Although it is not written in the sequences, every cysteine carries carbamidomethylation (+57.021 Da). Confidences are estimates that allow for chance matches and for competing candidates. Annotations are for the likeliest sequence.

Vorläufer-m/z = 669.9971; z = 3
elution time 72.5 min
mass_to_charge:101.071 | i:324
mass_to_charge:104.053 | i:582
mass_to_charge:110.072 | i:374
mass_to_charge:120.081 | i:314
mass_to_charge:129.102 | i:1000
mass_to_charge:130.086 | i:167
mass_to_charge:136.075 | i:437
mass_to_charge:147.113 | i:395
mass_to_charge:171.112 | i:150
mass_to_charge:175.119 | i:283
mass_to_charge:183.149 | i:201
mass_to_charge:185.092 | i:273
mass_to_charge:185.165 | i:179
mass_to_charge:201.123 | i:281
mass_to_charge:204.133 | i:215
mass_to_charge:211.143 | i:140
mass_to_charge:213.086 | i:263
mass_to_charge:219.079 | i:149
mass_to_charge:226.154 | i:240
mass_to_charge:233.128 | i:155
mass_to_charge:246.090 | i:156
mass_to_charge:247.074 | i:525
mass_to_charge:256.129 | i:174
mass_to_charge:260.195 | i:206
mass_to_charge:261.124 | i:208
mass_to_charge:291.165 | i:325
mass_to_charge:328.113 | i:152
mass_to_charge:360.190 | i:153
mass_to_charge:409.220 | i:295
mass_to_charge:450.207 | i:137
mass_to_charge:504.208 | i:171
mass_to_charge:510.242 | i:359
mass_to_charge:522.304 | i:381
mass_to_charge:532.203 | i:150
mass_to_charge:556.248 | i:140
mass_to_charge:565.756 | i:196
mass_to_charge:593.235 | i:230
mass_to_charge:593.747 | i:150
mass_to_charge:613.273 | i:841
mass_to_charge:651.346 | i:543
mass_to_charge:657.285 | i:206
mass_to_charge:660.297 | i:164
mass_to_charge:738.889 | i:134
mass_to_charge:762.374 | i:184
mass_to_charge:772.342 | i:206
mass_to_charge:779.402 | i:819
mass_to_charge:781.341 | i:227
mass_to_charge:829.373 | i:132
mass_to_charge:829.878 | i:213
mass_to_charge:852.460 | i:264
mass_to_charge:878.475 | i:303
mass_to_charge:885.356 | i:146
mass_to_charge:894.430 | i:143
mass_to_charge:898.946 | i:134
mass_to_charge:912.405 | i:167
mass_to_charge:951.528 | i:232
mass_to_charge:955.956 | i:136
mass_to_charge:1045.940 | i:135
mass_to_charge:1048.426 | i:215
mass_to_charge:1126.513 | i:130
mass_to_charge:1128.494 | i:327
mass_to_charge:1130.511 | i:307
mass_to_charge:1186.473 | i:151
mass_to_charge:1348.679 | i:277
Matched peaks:
101.07,immonium Q
120.08,immonium F
175.12,y1
185.09,a2
213.09,b2
328.11,b3
409.22,y3
504.21,a5
522.30,y4
532.20,b5
565.76,b11++
651.35,y5
660.30,b6
738.89,y13++
762.37,y6-NH3
779.40,y6
878.48,y7
955.96,y17++
1130.51,b11
1348.68,y12
Peptide candidates:
1) PDDGFKPTSGQVQELSFR - very strong
PTMs: none
Formula: C88H134N24O30
Error: -0.1 ppm
Matched intensity: 33%
Cleavages seen: 11 of 17
Organism: Marchantia polymorpha
Measured neutral mass: 2006.969 Da
Order taken from the database: G4-F5, P7-Q11, S16-F17

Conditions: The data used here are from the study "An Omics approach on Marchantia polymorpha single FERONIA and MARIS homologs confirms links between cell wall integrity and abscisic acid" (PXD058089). The biological material was derived from Marchantia polymorpha. Sample conditions: run type: fraction series; material: thallus with rhizoids; pooled conditions: Tak-1, Tak-2, Mpfer-1, Mpmri-1; extract: strong cation exchange fractionation; fraction: SCX fraction 6. Proteins were subjected to digestion with trypsin. The measurements used Q Exactive Plus as the mass spectrometer and HCD for fragmentation.